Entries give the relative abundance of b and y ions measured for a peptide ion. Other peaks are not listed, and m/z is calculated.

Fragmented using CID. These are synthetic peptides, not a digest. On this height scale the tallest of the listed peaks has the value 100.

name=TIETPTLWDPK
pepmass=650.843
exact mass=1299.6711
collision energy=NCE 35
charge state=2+
1086.55 : 100.0 (y9) | 856.46 : 70.0 (y7) | 957.50 : 39.0 (y8) | 1057.52 : 36.0 (b9) | 244.17 : 27.0 (y2) | 445.23 : 22.0 (b4)
215.14 : 19.0 (b2) | 359.19 : 15.0 (y3) | 942.49 : 14.0 (b8) | 545.27 : 13.0 (y4) | 344.18 : 11.0 (b3) | 543.78 : 8.0 (y9++)
428.73 : 6.0 (y7++) | 756.41 : 6.0 (b7) | 643.33 : 3.0 (b6) | 1154.57 : 3.0 (b10) | 479.26 : 2.0 (y8++) | 542.28 : 2.0 (b5)
600.32 : 2.0 (y10++) | 658.36 : 2.0 (y5) | 759.40 : 2.0 (y6)
//

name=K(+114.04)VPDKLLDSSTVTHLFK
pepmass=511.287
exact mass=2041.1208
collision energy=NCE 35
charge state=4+
567.79 : 100.0 (y10++) | 496.95 : 64.0 (y13+++) | 342.21 : 11.0 (b2) | 624.34 : 9.0 (y11++) | 645.37 : 9.0 (y5) | 454.78 : 8.0 (b7++)
500.28 : 8.0 (b13+++) | 682.39 : 7.0 (b5) | 555.81 : 6.0 (b9++) | 850.96 : 6.0 (y15++) | 398.24 : 4.0 (b6++) | 744.44 : 4.0 (y6)
323.19 : 3.0 (y5++) | 454.25 : 3.0 (y12+++) | 544.32 : 3.0 (y4) | 545.96 : 3.0 (b14+++) | 680.88 : 3.0 (y12++) | 294.18 : 2.0 (y2)
372.72 : 2.0 (y6++) | 407.27 : 2.0 (y3) | 423.25 : 2.0 (y7++) | 466.76 : 2.0 (y8++) | 583.66 : 2.0 (b15+++) | 600.67 : 2.0 (y16+++)
632.68 : 2.0 (b16+++) | 649.85 : 2.0 (b11++) | 845.49 : 2.0 (y7) | 272.67 : 1.0 (y4++) | 599.33 : 1.0 (b10++) | 699.39 : 1.0 (b12++)
795.47 : 1.0 (b6) | 818.44 : 1.0 (b14++)
//

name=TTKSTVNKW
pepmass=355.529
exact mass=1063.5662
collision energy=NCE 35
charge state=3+
447.24 : 100.0 (y3) | 482.27 : 69.8 (y8++) | 431.74 : 47.2 (y7++) | 309.68 : 22.6 (b6++) | 519.28 : 15.1 (b5) | 273.66 : 11.3 (y4++)
203.10 : 9.4 (b2) | 430.75 : 7.6 (b8++) | 546.30 : 7.6 (y4) | 205.10 : 3.8 (y1) | 224.12 : 3.8 (y3++) | 260.14 : 3.8 (b5++)
333.19 : 3.8 (y2)
//

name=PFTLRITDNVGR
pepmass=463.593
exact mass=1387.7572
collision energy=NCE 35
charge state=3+
572.83 : 100.0 (y10++) | 646.36 : 48.0 (y11++) | 445.25 : 9.0 (y4) | 522.30 : 8.0 (y9++) | 245.13 : 6.0 (b2) | 415.25 : 2.0 (b7++)
560.28 : 2.0 (y5) | 308.18 : 1.0 (b5++) | 346.18 : 1.0 (b3) | 472.76 : 1.0 (b8++) | 661.33 : 1.0 (y6)
//

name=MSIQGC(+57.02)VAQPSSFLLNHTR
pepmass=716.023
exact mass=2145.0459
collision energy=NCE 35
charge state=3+
843.92 : 100.0 (y15++) | 907.95 : 44.0 (y16++) | 685.86 : 27.0 (y12++) | 586.31 : 19.0 (y10++) | 815.41 : 16.0 (y14++) | 735.40 : 11.0 (y13++)
1008.01 : 11.0 (y18++) | 332.16 : 10.0 (b3) | 650.34 : 9.0 (y11++) | 964.49 : 9.0 (y17++) | 1171.62 : 6.0 (y10) | 460.22 : 5.0 (b4)
900.51 : 5.0 (y7) | 847.38 : 4.0 (b8) | 640.35 : 3.0 (y5) | 677.27 : 3.0 (b6) | 975.44 : 3.0 (b9) | 987.54 : 3.0 (y8)
413.23 : 2.0 (y3) | 517.24 : 2.0 (b5) | 527.27 : 2.0 (y4) | 776.34 : 2.0 (b7) | 986.47 : 2.0 (b18++) | 219.08 : 1.0 (b2)
450.76 : 1.0 (y7++) | 753.44 : 1.0 (y6)
//

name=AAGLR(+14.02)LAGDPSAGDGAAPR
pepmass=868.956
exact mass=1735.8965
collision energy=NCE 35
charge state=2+
839.47 : 100.0 (b9) | 898.44 : 88.0 (y10) | 471.27 : 26.0 (y5) | 1266.64 : 24.0 (b14) | 662.34 : 2.0 (b15++) | 833.44 : 2.0 (y18++)
1254.61 : 2.0 (y14) | 1465.74 : 2.0 (b17) | 596.39 : 1.0 (b6) | 643.32 : 1.0 (y7) | 697.85 : 1.0 (b16++) | 1070.49 : 1.0 (y12)
1141.52 : 1.0 (y13) | 1562.79 : 1.0 (b18)
//

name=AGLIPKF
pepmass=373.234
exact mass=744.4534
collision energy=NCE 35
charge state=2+
391.23 : 100.0 (y3) | 355.23 : 69.4 (b4) | 504.32 : 19.4 (y4) | 242.15 : 16.7 (b3) | 166.09 : 11.1 (y1) | 580.38 : 11.1 (b6)
309.20 : 8.3 (y5++) | 617.40 : 5.6 (y5) | 129.07 : 2.8 (b2) | 290.69 : 2.8 (b6++)
//

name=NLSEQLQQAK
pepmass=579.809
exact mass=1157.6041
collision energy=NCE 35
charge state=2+
931.48 : 100.0 (y8) | 844.45 : 41.0 (y7) | 228.13 : 36.0 (b2) | 474.27 : 33.0 (y4) | 715.41 : 28.0 (y6) | 587.35 : 21.0 (y5)
346.21 : 19.0 (y3) | 685.35 : 19.0 (b6) | 813.41 : 15.0 (b7) | 522.79 : 12.0 (y9++) | 1012.51 : 12.0 (b9) | 941.47 : 11.0 (b8)
466.25 : 10.0 (y8++) | 218.15 : 7.0 (y2) | 315.17 : 7.0 (b3) | 444.21 : 5.0 (b4)
//

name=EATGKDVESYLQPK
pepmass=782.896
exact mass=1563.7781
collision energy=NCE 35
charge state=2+
1078.54 : 100.0 (y9) | 682.86 : 86.4 (y12++) | 1321.63 : 72.7 (b12) | 864.45 : 54.5 (y7) | 735.40 : 50.0 (y6) | 963.51 : 45.5 (y8)
244.17 : 40.9 (y2) | 718.38 : 31.8 (y13++) | 632.33 : 27.3 (y11++) | 701.35 : 18.2 (b7) | 830.39 : 18.2 (b8) | 1193.57 : 18.2 (b11)
603.82 : 13.6 (y10++) | 648.37 : 13.6 (y5) | 1080.48 : 13.6 (b10) | 372.22 : 9.1 (y3) | 485.31 : 9.1 (y4) | 487.25 : 9.1 (b5)
602.28 : 9.1 (b6) | 709.84 : 9.1 (b13++) | 1206.64 : 9.1 (y10) | 1263.66 : 9.1 (y11) | 917.42 : 4.5 (b9)
//

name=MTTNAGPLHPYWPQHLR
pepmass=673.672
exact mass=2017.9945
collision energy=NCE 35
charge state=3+
750.90 : 100.0 (y12++) | 893.96 : 70.0 (y15++) | 843.44 : 30.0 (y14++) | 786.38 : 28.0 (b8) | 722.39 : 27.0 (y11++) | 944.48 : 18.0 (y16++)
548.79 : 15.0 (y8++) | 519.22 : 11.0 (b5) | 650.37 : 8.0 (y5) | 617.32 : 7.0 (y9++) | 233.10 : 4.0 (b2) | 923.44 : 4.0 (b9)
1096.57 : 4.0 (y8) | 836.45 : 3.0 (y6) | 418.73 : 2.0 (y6++) | 448.19 : 2.0 (b4) | 576.24 : 2.0 (b6) | 592.28 : 2.0 (b11++)
325.69 : 1.0 (y5++) | 500.26 : 1.0 (y7++)
//